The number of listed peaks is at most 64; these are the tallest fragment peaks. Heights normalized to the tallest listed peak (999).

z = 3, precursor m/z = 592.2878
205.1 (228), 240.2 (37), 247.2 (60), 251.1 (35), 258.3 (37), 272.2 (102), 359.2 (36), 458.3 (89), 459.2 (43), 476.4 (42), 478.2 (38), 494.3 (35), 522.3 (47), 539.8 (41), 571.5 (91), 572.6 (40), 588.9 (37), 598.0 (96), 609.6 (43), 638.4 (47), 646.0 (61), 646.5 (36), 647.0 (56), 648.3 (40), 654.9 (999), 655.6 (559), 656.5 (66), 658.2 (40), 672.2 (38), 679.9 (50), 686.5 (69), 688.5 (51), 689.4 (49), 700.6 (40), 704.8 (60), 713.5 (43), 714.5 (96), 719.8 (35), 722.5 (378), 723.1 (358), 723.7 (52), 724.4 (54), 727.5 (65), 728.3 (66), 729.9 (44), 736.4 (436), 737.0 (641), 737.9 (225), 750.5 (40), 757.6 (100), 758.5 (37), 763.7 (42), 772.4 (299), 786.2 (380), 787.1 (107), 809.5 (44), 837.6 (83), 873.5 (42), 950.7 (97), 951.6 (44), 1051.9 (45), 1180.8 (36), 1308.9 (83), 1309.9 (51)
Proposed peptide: KEEAIEHLGADDYVVS
Estimated confidence: very strong
Modifications: none | Error: -0.3 ppm | Bonds covered: 10 of 15 | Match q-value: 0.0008 | Cleavage: one end was not made by the enzyme | Order taken from the database: K1-E2, E3-A4, G9-A10, V15-S16
Marked peaks: 205.1 y2 +VS, 258.3 b2 +KE, 458.3 b4 +EA, 571.5 b5 +I, 700.6 b6 +E, 837.6 b7 +H, 950.7 b8 +L, 539.8 b10^2 +GA, 1308.9 b12 +DD, 654.9 b12^2, 736.4 b13^2 +Y, 786.2 b14^2 +V, 240.2 b2-18, 572.6 b5 iso1, 951.6 b8 iso1, 1309.9 b12 iso1

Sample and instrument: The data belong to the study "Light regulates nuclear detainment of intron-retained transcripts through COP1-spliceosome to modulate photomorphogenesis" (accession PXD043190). The sample analysed here came from Arabidopsis thaliana. Recorded for this sample: genotype: DCS4 overexpression (Flag tag); treatment: immunoprecipitation bait DCS4 (Flag tag). The proteins underwent trypsin digestion. Fragment spectra were generated by HCD and measured on Orbitrap Fusion. Fragment m/z values are accurate only to about 0.5.